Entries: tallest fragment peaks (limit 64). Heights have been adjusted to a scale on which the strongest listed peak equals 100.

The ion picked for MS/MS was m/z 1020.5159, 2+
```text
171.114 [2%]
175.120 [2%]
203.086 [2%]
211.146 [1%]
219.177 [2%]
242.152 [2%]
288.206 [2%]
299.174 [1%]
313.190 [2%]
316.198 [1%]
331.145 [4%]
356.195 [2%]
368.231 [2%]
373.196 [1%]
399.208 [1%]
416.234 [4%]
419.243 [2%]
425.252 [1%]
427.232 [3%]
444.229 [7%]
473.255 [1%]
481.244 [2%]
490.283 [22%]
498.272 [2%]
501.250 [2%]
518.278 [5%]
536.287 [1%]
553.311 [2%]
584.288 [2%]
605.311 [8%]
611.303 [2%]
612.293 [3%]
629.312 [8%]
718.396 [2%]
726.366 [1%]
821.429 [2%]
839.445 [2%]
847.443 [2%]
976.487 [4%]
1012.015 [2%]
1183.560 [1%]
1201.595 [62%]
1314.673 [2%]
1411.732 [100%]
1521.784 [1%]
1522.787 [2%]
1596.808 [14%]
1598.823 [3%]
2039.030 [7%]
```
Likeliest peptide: AMAGLGQPLPQEELDAMIR, probability 99%
Mods: none; Chemical formula: C87H146N24O28S2; Calculated monoisotopic mass: 2039.0180 Da; Explained intensity: 87%; Source protein: Calmodulin-like protein 5 (CALML5, Q9NZT1); Species: Homo sapiens; Stretches of unproven order: A1-M2, A3-G4, P10-Q11
Fragment matches:
```text
171.114 [2%] (internal-GL)
175.120 [2%] (y1)
203.086 [2%] (b2)
211.146 [1%] (internal-PL)
219.177 [2%] (unassigned)
242.152 [2%] (internal-AGL)
288.206 [2%] (y2)
299.174 [1%] (internal-LGQ)
313.190 [2%] (unassigned)
316.198 [1%] (unassigned)
331.145 [4%] (b4)
356.195 [2%] (internal-GLGQ)
368.231 [2%] (unassigned)
373.196 [1%] (unassigned)
399.208 [1%] (unassigned)
416.234 [4%] (a5)
419.243 [2%] (y3)
425.252 [1%] (unassigned)
427.232 [3%] (unassigned)
444.229 [7%] (b5)
473.255 [1%] (y4-NH3)
481.244 [2%] (unassigned)
490.283 [22%] (y4)
498.272 [2%] (unassigned)
501.250 [2%] (b6)
518.278 [5%] (unassigned)
536.287 [1%] (unassigned)
553.311 [2%] (unassigned)
584.288 [2%] (unassigned)
605.311 [8%] (y5)
611.303 [2%] (b7-H2O)
612.293 [3%] (unassigned)
629.312 [8%] (b7)
718.396 [2%] (y6)
726.366 [1%] (b8)
821.429 [2%] (b9-H2O)
839.445 [2%] (b9)
847.443 [2%] (y7)
976.487 [4%] (y8)
1012.015 [2%] (prec-NH3++)
1183.560 [1%] (unassigned)
1201.595 [62%] (y10)
1314.673 [2%] (y11)
1411.732 [100%] (y12)
1521.784 [1%] (y13-H2O)
1522.787 [2%] (y13-H2O 13C)
1596.808 [14%] (y14)
1598.823 [3%] (unassigned)
2039.030 [7%] (unassigned)
```

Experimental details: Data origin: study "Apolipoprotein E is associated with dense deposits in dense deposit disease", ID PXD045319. Sampled organism(s): Homo sapiens. Recorded for this sample: material: laser-microdissected glomeruli (FFPE kidney biopsy); clinical group: C3 glomerulonephritis. Digestion protease: trypsin.